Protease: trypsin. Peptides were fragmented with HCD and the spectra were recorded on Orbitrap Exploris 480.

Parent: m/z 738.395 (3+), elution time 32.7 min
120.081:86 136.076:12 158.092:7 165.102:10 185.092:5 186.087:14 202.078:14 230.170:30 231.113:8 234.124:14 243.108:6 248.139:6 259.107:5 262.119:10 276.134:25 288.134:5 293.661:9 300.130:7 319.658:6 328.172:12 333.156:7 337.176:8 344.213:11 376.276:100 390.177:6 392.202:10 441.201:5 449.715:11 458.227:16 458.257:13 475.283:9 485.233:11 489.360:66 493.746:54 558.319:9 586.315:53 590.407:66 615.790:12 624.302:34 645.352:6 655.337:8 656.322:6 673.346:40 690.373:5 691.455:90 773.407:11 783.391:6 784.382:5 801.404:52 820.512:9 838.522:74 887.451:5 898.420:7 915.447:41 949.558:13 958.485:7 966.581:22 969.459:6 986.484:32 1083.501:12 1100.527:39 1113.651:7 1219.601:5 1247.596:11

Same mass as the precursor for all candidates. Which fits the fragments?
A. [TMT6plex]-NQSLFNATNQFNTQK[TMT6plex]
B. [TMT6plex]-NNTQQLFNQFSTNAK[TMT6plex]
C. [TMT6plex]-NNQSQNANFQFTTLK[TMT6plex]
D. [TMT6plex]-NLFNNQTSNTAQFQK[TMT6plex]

Answer: C, [TMT6plex]-NNQSQNANFQFTTLK[TMT6plex]. Matched b and y ions by option: 2 for A, 3 for B, 16 for C and 2 for D.

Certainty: high, 99%
Fragment matches: 376.276 -> y1+; 691.455 -> y4+; 120.081 -> immonium F; 838.522 -> y5+; 590.407 -> y3+; 489.360 -> y2+; 586.315 -> b3+; 801.404 -> b5+; 915.447 -> b6+; 673.346 -> b4+; 1100.527 -> b8+; 986.484 -> b7+; 230.170 -> tag ion; 276.134 -> internal FQ; 966.581 -> y6+; 186.087 -> internal NA; 234.124 -> internal NF-CO; 458.257 -> b2+; 949.558 -> y6-NH3+; 1083.501 -> b8-NH3+; 1247.596 -> b9+; 773.407 -> a5+; 344.213 -> b1+; 262.119 -> internal NF; 558.319 -> a3+; 475.283 -> y6-NH3++; 820.512 -> y5-H2O+; 655.337 -> b4-H2O+; 1113.651 -> y7+; 333.156 -> internal ANF; 300.130 -> internal NAN; 958.485 -> a7+; 158.092 -> internal NA-CO; 898.420 -> b6-NH3+; 645.352 -> a4+; 390.177 -> internal NFQ; 243.108 -> internal NQ; 656.322 -> b4-NH3+; 248.139 -> internal FQ-CO; 783.391 -> b5-H2O+; 969.459 -> b7-NH3+; 887.451 -> a6+; 784.382 -> b5-NH3+; 1219.601 -> a9+